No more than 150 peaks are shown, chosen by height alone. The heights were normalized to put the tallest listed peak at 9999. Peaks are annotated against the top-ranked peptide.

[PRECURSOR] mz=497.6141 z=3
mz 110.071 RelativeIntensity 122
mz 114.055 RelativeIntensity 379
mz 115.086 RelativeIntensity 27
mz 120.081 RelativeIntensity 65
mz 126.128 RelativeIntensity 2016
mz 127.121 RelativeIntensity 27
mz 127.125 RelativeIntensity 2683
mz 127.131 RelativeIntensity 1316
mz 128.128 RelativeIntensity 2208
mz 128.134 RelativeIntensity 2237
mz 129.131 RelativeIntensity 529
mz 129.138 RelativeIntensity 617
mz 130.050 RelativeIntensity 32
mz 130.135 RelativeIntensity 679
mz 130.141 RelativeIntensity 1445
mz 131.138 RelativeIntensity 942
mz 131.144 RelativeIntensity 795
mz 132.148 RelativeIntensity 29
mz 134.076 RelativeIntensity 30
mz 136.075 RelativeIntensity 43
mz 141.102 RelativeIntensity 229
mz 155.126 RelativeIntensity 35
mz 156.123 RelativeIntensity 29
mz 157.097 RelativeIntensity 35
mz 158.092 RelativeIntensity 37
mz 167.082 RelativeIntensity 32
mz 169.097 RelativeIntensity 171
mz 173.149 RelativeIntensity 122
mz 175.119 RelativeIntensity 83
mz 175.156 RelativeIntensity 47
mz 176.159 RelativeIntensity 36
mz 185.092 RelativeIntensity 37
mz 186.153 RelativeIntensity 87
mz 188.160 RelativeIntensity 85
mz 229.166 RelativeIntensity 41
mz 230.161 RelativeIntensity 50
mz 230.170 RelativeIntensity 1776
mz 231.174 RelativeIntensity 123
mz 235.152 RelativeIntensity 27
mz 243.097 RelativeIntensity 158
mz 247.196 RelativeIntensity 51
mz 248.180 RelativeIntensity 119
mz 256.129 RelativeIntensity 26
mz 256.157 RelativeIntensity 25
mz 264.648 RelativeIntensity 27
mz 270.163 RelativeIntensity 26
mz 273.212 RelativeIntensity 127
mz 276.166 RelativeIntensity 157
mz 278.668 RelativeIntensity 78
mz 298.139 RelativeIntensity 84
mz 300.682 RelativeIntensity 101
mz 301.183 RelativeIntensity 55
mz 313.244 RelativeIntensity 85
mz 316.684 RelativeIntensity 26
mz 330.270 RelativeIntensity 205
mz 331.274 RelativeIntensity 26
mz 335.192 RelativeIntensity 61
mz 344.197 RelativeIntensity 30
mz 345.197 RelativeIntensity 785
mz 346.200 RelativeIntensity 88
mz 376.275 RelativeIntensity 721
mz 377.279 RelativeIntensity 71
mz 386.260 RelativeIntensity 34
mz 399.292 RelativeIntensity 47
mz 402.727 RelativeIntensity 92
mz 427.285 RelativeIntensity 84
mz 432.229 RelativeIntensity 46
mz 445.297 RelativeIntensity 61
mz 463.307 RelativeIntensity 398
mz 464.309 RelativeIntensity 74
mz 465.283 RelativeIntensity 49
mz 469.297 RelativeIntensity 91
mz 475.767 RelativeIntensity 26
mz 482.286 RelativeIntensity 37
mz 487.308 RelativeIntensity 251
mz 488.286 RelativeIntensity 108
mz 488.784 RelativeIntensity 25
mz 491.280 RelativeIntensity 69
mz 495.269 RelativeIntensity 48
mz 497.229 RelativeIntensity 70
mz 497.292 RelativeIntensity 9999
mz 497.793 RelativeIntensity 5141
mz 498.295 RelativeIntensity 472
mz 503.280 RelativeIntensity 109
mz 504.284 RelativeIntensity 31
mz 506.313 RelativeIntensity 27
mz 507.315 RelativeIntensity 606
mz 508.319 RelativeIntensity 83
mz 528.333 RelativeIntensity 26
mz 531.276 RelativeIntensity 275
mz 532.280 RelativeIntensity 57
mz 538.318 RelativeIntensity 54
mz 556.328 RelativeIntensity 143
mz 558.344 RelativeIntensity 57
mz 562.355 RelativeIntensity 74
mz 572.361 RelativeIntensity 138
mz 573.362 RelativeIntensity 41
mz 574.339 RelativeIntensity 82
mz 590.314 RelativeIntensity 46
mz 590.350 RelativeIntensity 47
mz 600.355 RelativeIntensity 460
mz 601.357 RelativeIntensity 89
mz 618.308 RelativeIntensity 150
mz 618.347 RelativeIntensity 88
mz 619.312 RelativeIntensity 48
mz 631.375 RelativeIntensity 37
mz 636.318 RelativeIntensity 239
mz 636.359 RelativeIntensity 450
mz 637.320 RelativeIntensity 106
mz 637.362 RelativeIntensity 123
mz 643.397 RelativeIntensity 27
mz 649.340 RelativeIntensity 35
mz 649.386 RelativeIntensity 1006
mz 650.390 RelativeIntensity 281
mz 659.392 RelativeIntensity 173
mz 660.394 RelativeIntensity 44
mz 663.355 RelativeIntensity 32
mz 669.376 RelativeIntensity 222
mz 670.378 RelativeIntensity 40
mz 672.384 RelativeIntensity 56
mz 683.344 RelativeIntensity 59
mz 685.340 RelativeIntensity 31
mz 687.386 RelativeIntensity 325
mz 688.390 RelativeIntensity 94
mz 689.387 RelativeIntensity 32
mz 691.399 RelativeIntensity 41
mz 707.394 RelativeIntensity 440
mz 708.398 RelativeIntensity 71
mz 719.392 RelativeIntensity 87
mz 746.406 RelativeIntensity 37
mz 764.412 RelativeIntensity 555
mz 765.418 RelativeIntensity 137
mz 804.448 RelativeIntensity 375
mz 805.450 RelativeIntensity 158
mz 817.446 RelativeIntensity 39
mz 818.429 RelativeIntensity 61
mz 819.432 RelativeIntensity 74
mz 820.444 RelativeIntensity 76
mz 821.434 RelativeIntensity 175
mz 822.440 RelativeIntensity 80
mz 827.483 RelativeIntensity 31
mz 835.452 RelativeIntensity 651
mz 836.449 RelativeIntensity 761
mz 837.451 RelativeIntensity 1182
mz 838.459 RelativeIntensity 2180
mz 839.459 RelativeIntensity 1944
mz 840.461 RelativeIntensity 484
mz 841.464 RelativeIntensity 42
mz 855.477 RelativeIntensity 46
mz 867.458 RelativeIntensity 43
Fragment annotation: 127.125 = reporter, 128.134 = reporter, 128.128 = reporter, 126.128 = reporter, 230.170 = intact tag, 130.141 = reporter, 127.131 = reporter, 131.138 = reporter, 131.144 = reporter, 345.197 = y4-H2O^2, 376.275 = y1, 130.135 = reporter, 129.138 = reporter, 507.315 = y2, 129.131 = reporter, 600.355 = b3, 636.359 = y3, 707.394 = y4, 114.055 = b1, 804.448 = y5, 687.386 = b4, 487.308 = int. EK[+229.1629], 141.102 = int. PA-CO, 669.376 = b4-H2O, 659.392 = a4, 169.097 = int. PA, 805.450 = y5 iso1, 243.097 = b2, 556.328 = int. EK[+229.1629]S-H2O, 572.361 = a3, 231.174 = intact tag iso1, 637.362 = y3 iso1, 300.682 = b3^2, 688.390 = b4 iso1, 402.727 = y5^2, 469.297 = int. EK[+229.1629]-H2O, 601.357 = b3 iso1, 618.347 = y3-H2O, 427.285 = int. K[+229.1629]S-H2O, 298.139 = int. PAE, 508.319 = y2 iso1, 574.339 = int. EK[+229.1629]S, 377.279 = y1 iso1, 708.398 = y4 iso1, 335.192 = b4-H2O^2, 445.297 = int. K[+229.1629]S, 301.183 = b3^2 iso1, 855.477 = b6, 660.394 = a4 iso1, 573.362 = a3 iso1, 670.378 = b4-H2O iso1, 185.092 = int. SP, 157.097 = int. SP-CO, 689.387 = y4-H2O, 167.082 = int. SP-H2O, 827.483 = a6, 344.197 = b4^2, 132.148 = reporter iso1, 127.121 = reporter, 256.129 = int. SPA
Best hit: [+42.0106]-AEK[+229.1629]SPAEMK[+229.1629]
Confidence: 0.99
Runners-up: none in contention
Theoretical neutral mass: 1489.8216 Da
Share of listed intensity explained: 46%
Observed mass: 1489.820 Da
Residues the ladder does not order: none

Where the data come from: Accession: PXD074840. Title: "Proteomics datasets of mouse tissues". The sample originates from Mus musculus. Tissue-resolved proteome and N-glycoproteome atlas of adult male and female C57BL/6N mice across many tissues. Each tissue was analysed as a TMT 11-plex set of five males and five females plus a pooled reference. Recorded for this sample: strain: C57BL/6N; sex: male and female mixed in TMT set. enzyme=trypsin. Spectra were acquired by HCD fragmentation; the instrument was Orbitrap Exploris 240.